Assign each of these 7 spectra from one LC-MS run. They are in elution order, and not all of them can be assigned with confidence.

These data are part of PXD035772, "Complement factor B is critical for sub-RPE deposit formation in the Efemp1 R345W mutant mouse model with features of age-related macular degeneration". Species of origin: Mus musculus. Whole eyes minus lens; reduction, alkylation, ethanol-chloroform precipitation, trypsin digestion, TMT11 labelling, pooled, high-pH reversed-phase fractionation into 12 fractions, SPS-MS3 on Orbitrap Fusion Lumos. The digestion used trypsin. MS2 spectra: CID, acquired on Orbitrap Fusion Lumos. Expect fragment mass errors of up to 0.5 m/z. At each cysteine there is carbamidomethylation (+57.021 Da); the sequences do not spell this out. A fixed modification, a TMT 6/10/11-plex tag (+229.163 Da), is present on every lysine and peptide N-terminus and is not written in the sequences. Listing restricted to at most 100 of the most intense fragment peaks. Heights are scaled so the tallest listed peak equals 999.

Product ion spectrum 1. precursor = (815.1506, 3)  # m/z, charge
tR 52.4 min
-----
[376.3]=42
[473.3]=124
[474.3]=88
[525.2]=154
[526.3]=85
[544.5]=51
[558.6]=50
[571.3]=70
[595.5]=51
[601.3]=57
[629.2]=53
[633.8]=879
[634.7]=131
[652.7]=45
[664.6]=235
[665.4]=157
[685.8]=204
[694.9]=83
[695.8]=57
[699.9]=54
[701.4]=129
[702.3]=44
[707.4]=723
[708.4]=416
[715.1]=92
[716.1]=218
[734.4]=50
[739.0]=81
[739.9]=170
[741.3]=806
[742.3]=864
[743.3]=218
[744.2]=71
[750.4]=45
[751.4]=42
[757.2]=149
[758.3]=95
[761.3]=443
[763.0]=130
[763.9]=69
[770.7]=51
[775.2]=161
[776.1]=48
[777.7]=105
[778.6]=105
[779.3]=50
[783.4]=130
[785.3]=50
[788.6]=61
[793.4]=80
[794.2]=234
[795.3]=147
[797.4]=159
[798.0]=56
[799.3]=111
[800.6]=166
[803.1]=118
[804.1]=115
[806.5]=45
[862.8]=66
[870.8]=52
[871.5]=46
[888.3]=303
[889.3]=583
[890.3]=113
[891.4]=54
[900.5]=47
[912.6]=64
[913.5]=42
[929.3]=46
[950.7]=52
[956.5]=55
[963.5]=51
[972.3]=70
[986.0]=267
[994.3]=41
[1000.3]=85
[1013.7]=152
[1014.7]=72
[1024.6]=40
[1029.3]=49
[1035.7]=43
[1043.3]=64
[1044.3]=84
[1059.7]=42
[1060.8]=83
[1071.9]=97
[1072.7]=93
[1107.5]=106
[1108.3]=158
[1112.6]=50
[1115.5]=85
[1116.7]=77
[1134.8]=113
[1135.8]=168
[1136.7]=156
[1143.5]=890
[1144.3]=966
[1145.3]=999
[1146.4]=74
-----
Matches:
1. AGSSKPEASRPLTTGAPK as its M+1 isotope - almost certain, 99%
Explained intensity: 18%
Order taken from the database: S3-K5, P6-E7, A8-R10, P11-T14
Peaks accounted for: 376.3 is y1; 473.3 is y2; 544.5 is y3; 601.3 is y4; 633.8 is b15^3; 664.6 is y11^2; 777.7 is y13^2; 889.3 is b5; 890.3 is b5 13C; 986.0 is b16^2; 1013.7 is y8; 1014.7 is y8 13C; 1043.3 is y16^2; 1071.9 is y17^2; 1115.5 is b7

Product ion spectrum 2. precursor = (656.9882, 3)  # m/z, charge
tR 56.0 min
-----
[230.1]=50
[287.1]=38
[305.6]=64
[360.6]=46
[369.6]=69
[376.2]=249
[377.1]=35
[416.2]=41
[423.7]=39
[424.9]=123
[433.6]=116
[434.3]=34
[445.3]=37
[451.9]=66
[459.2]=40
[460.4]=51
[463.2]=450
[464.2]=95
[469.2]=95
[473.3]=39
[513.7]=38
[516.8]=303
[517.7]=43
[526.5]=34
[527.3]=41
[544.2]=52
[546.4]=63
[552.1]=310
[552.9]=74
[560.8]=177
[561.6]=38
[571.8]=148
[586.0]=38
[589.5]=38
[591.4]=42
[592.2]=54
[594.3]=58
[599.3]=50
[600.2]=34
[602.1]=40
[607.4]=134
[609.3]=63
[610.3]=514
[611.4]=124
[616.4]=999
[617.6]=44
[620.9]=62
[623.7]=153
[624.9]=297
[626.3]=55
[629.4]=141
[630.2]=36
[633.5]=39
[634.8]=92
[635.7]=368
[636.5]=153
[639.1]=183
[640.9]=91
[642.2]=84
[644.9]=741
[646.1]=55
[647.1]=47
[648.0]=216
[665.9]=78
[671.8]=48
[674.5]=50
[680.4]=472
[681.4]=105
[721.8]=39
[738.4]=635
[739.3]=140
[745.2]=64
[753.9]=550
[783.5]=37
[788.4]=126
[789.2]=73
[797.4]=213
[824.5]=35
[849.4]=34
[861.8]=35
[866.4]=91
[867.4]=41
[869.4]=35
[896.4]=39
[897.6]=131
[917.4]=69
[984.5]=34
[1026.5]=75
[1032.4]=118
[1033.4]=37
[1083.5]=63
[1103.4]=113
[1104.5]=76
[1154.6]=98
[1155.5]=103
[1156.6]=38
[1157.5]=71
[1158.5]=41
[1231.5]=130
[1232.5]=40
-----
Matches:
1. H[+15.9949]SGDFGADAQGAM[+15.9949]SK - more likely than not, 70%
2. something else - less likely, 30%
Peaks accounted for: 376.2 is y1; 377.1 is y1 13C; 433.6 is y6^2; 445.3 is y2-H2O; 459.2 is b7^2; 463.2 is y2; 464.2 is y2 13C; 469.2 is y7^2; 516.8 is b8^2; 527.3 is b3; 552.1 is b9^2; 607.4 is b10-H2O^2; 610.3 is y3; 611.4 is y3 13C; 616.4 is b10^2; 635.7 is b11-H2O^2; 642.2 is b4; 644.9 is b11^2; 680.4 is b12^2; 721.8 is y12^2; 738.4 is y5; 739.3 is y5 13C; 753.9 is b13^2; 788.4 is b14-H2O^2; 797.4 is b14^2; 849.4 is y6-NH3; 866.4 is y6; 867.4 is y6 13C; 917.4 is b7; 1032.4 is b8; 1033.4 is b8 13C; 1103.4 is b9; 1104.5 is b9 13C; 1231.5 is b10; 1232.5 is b10 13C

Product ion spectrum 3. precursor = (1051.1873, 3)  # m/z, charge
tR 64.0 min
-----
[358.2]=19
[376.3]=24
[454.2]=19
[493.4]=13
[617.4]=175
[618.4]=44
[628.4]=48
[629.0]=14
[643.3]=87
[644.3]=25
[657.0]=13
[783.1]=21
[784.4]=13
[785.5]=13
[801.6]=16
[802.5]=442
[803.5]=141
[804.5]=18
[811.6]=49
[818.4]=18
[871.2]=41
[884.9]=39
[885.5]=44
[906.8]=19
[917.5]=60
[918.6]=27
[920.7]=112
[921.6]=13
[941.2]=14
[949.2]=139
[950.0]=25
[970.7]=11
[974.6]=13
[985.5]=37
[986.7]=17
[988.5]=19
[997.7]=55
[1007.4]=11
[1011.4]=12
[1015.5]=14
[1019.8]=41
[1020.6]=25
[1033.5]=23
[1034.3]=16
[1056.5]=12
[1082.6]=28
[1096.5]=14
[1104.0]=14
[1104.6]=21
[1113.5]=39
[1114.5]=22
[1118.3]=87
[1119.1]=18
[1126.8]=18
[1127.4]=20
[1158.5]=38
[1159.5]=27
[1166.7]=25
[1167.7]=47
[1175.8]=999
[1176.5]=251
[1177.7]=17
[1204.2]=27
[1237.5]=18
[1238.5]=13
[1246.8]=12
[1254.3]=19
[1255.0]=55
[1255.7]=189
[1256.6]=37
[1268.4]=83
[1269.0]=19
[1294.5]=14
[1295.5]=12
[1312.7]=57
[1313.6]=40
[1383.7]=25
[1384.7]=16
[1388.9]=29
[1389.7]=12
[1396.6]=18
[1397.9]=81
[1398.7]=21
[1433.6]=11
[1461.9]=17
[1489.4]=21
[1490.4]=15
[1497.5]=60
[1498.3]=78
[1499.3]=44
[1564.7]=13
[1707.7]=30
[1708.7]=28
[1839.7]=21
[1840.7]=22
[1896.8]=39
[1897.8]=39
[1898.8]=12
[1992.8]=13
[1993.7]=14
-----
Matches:
1. GAP[+15.9949]GDRGEAGP[+15.9949]P[+15.9949]GPAGFAGPP[+15.9949]GADGQP[+15.9949]GAK - about even, 60%
2. GAP[+15.9949]GDRGEAGPP[+15.9949]GP[+15.9949]AGFAGPP[+15.9949]GADGQP[+15.9949]GAK - less likely, 10%
3. something else - less likely, 30%
Same sequence; the site is what is uncertain.
Peaks accounted for under the best match: 376.3 is y1; 617.4 is y4; 618.4 is y4 13C; 628.4 is y11^2; 643.3 is b5; 644.3 is b5 13C; 783.1 is b15^2; 802.5 is y6; 803.5 is y6 13C; 811.6 is b16^2; 884.9 is b17^2; 917.5 is y7; 918.6 is y7 13C; 920.7 is b18^2; 949.2 is b19^2; 985.5 is b8; 986.7 is b8 13C; 997.7 is b20^2; 1082.6 is b22^2; 1113.5 is b10; 1114.5 is b10 13C; 1118.3 is b23^2; 1158.5 is y10; 1159.5 is y10 13C; 1166.7 is b24-H2O^2; 1175.8 is b24^2; 1204.2 is b25^2; 1255.0 is y25^2; 1255.7 is y11; 1256.6 is y11 13C; 1268.4 is b26^2; 1383.7 is y13; 1384.7 is y13 13C; 1397.9 is y28^2; 1896.8 is b19; 1897.8 is b19 13C

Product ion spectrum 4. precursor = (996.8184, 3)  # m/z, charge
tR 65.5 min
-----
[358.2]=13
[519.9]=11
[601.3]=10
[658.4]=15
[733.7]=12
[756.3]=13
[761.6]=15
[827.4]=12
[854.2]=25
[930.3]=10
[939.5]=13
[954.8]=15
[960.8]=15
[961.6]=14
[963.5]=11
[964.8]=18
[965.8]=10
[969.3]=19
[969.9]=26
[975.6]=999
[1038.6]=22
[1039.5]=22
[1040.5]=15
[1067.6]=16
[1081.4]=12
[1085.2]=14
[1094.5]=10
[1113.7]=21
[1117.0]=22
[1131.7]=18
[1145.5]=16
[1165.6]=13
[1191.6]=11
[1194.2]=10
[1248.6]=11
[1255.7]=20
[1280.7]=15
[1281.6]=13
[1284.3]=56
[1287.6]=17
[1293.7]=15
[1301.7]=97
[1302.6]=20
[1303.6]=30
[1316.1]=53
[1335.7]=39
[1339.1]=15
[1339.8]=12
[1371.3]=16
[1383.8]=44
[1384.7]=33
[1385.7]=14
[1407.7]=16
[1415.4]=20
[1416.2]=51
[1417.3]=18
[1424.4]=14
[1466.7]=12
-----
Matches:
1. QGPSGSSGERGPP[+15.9949]GPM[+15.9949]GPPGLAGPPGESGR - less likely, 15%
2. QGP[+15.9949]SGSSGERGPP[+15.9949]GPMGPPGLAGPPGESGR - less likely, 5%
3. QGPSGSSGERGP[+15.9949]P[+15.9949]GPMGPPGLAGPPGESGR - less likely, 5%
4. QGPSGSSGERGPP[+15.9949]GP[+15.9949]MGPPGLAGPPGESGR - less likely, 5%
5. something else - more likely than not, 70%
Same sequence; the site is what is uncertain.
Peaks accounted for under the best match: 1117.0 is b22^2; 1316.1 is y29^2; 1335.7 is b27^2

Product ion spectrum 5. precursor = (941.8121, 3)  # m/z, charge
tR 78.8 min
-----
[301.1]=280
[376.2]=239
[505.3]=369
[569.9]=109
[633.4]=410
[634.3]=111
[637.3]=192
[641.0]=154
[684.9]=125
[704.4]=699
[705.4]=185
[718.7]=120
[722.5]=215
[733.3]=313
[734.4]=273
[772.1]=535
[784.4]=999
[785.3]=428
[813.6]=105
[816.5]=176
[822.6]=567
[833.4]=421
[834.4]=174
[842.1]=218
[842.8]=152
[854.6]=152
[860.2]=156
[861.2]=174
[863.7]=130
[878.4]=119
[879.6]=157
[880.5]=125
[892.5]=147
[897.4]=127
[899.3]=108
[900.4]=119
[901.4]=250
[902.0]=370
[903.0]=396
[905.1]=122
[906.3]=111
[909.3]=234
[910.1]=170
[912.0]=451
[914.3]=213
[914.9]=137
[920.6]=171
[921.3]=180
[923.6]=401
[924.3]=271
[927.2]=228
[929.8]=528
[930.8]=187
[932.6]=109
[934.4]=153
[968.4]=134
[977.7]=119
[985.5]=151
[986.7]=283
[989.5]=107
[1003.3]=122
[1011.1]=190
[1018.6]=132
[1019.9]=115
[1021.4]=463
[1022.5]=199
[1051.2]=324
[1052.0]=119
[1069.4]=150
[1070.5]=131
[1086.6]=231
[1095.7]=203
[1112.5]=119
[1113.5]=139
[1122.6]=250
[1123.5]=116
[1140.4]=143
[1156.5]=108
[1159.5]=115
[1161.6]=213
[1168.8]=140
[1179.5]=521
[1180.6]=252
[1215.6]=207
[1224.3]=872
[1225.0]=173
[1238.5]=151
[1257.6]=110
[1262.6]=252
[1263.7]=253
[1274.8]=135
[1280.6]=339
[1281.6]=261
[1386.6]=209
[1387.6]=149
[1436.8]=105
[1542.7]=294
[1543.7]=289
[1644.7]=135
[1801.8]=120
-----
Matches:
1. APPAAM[+15.9949]PSTSTEGVTGTSTEAQEK as its M+1 isotope - highly likely, 85%
2. AP[+15.9949]PAAMPSTSTEGVTGTSTEAQEK as its M+1 isotope - less likely, 5%
3. APP[+15.9949]AAMPSTSTEGVTGTSTEAQEK as its M+1 isotope - less likely, 5%
Same sequence; the site is what is uncertain.
Explained intensity: 59%
Order taken from the database: P2-A5, P7-S8
Peaks accounted for under the best match: 301.1 is b1; 376.2 is y1; 505.3 is y2; 633.4 is y3; 634.3 is y3 13C; 637.3 is b5; 641.0 is y10^2; 684.9 is b12-H2O^2; 704.4 is y4; 705.4 is y4 13C; 718.7 is y12^2; 722.5 is b13^2; 772.1 is b14^2; 784.4 is b6; 785.3 is b6 13C; 822.6 is b15^2; 833.4 is y5; 834.4 is y5 13C; 842.1 is b16-H2O^2; 892.5 is b17-H2O^2; 901.4 is b17^2; 934.4 is y6; 968.4 is b8; 986.7 is b19-H2O^2; 1019.9 is y18^2; 1021.4 is y7; 1022.5 is y7 13C; 1051.2 is b20-H2O^2; 1069.4 is b9; 1086.6 is b21-H2O^2; 1095.7 is b21^2; 1122.6 is y8; 1123.5 is y8 13C; 1156.5 is b10; 1159.5 is b22^2; 1161.6 is y9-H2O; 1179.5 is y9; 1180.6 is y9 13C; 1224.3 is b23^2; 1257.6 is b11; 1262.6 is y10-H2O; 1280.6 is y10; 1281.6 is y10 13C; 1386.6 is b12; 1387.6 is b12 13C; 1436.8 is y12; 1542.7 is b14; 1543.7 is b14 13C; 1801.8 is b17

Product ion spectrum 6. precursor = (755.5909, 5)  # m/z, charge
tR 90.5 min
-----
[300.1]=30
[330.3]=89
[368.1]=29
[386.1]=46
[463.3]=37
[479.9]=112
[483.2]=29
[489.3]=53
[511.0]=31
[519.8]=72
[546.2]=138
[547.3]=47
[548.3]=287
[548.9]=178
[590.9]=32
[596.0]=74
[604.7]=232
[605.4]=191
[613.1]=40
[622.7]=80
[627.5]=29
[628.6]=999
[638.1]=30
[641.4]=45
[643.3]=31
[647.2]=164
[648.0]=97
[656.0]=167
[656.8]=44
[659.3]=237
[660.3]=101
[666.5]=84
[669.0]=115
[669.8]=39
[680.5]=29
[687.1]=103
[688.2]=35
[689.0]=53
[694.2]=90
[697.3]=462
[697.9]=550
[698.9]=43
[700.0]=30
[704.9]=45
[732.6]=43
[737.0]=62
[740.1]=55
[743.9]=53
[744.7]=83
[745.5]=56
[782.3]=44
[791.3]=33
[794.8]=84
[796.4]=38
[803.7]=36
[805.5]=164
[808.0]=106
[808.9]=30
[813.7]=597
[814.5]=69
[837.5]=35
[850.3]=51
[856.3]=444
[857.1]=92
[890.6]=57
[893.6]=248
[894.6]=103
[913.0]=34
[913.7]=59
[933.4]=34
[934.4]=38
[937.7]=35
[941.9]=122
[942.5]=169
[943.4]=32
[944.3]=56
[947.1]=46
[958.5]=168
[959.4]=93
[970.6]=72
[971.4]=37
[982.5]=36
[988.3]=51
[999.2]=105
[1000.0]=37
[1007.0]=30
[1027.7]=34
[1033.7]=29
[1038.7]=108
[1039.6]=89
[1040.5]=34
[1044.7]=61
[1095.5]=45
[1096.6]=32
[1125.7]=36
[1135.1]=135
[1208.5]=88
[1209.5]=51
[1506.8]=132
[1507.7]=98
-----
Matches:
1. GDSGPP[+15.9949]GPQGLQGIP[+15.9949]GTGGPP[+15.9949]GENGKP[+15.9949]GEP[+15.9949]GP[+15.9949]K - more likely than not, 70%
2. something else - less likely, 30%
Peaks accounted for: 330.3 is y4^2; 479.9 is y7^2; 546.2 is b4 or y3; 548.3 is b10^2; 643.3 is b5; 659.3 is y4; 660.3 is y4 13C; 666.5 is y16^3; 669.0 is b12^2; 687.1 is y9^2; 697.3 is b13^2; 743.9 is y10^2; 813.7 is y21^3; 856.3 is y22^3; 893.6 is y13^2; 942.5 is y14^2; 958.5 is y7; 959.4 is y7 13C; 999.2 is y16^2; 1095.5 is b10; 1096.6 is b10 13C; 1135.1 is y19^2; 1208.5 is b11; 1209.5 is b11 13C; 1506.8 is b14; 1507.7 is b14 13C

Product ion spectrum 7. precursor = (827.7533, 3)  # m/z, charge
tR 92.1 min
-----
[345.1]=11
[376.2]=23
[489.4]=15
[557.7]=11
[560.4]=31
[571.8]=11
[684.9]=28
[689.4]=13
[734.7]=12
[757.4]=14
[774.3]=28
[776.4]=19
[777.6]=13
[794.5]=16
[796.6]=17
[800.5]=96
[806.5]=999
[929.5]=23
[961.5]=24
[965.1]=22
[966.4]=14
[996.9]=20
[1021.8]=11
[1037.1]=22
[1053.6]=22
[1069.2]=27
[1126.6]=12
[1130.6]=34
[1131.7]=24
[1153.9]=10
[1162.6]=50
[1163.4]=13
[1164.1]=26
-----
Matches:
1. DNTRPGANSPEM[+15.9949]W[+3.9949]SEAIK - more likely than not, 75%
2. DNTRP[+15.9949]GANSPEMW[+3.9949]SEAIK - less likely, 10%
3. something else - less likely, 15%
Same sequence; the site is what is uncertain.
Peaks accounted for under the best match: 376.2 is y1; 560.4 is y3; 684.9 is b11^2; 806.5 is y12^2; 996.9 is b16^2; 1053.6 is b17^2; 1069.2 is y17^2